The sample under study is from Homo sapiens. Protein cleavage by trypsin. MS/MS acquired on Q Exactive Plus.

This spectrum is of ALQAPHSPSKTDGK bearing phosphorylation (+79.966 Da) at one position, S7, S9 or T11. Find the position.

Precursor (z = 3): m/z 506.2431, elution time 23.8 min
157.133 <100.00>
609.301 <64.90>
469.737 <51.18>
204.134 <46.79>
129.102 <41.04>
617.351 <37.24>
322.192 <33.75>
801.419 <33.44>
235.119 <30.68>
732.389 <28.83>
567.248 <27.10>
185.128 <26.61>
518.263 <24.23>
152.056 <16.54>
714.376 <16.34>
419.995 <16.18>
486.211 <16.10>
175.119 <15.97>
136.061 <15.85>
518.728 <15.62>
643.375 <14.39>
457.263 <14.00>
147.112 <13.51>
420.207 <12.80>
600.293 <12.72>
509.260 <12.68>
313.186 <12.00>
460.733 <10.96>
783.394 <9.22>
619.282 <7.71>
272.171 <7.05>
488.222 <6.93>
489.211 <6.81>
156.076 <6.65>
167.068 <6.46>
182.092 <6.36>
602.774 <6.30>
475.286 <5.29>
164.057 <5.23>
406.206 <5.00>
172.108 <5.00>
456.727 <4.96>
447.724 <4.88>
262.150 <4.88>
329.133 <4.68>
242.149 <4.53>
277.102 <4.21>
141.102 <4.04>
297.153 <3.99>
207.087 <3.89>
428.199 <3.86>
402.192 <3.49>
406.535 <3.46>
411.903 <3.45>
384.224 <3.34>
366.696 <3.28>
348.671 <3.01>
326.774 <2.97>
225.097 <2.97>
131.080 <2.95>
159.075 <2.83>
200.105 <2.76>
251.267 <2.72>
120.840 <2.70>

The signal assigned to y7^2 at 366.696 and y7 at 732.389 is compatible with S7 and not with S9. Ion(s) y7^2 at 366.696, y4 at 420.207 and y7 at 732.389: match for S7, no match for T11. site: S7 | peptide: ALQAPHS[+79.9663]PSKTDGK.

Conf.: 99%
Marked peaks:
  147.112 y1
  204.134 y2
  420.207 y4
  732.389 y7
  366.696 y7^2
  518.728 y9^2
  567.248 y10^2
  602.774 y11^2
  185.128 b2
  313.186 b3
  384.224 b4
  129.102 y1-H2O
  402.192 y4-H2O
  714.376 y7-H2O
  801.419 y8-H3PO4
  469.737 y9-H3PO4^2
  518.263 y10-H3PO4^2
  157.133 a2
  172.108 QA-CO internal
  200.105 QA internal
  235.119 PH internal
  242.149 LQ internal
  297.153 QAP internal